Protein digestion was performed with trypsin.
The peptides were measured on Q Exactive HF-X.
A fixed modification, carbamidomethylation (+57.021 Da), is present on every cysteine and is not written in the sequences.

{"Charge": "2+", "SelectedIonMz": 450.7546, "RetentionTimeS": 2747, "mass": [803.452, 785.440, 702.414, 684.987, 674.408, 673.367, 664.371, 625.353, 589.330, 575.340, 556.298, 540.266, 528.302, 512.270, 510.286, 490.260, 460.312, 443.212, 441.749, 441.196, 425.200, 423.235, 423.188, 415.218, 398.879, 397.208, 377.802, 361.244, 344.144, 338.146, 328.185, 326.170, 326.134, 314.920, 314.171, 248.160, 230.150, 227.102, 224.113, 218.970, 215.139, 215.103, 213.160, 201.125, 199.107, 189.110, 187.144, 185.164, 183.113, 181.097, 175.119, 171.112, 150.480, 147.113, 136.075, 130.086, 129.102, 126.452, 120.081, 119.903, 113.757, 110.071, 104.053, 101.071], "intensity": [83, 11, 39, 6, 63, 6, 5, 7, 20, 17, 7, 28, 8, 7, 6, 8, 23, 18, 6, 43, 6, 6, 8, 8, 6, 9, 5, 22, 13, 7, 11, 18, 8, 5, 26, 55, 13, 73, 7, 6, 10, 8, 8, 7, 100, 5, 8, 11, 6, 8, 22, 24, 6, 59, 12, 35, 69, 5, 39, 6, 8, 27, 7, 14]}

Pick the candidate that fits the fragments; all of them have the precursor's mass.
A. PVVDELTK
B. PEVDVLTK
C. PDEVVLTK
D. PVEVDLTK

Candidate B. The matched b and y ions number 5 for A, 11 for B, 7 for C and 7 for D.

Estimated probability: 99%
Ion assignments: 129.10: y1-H2O; 130.09: y1-NH3; 147.11: y1; 185.16: int(VL-CO); 187.14: int(LT-CO); 199.11: a2; 213.16: int(VL); 215.10: int(VD); 215.14: int(LT); 227.10: b2; 230.15: y2-H2O; 248.16: y2; 314.17: int(VDV); 326.13: int(EVD-H2O); 326.17: b3; 328.19: int(DVL); 344.14: int(EVD); 361.24: y3; 423.19: b4-H2O; 441.20: b4; 441.75: parent-H2O(2+); 443.21: int(EVDV); 460.31: y4; 512.27: a5; 540.27: b5; 575.34: y5; 674.41: y6; 785.44: y7-H2O; 803.45: y7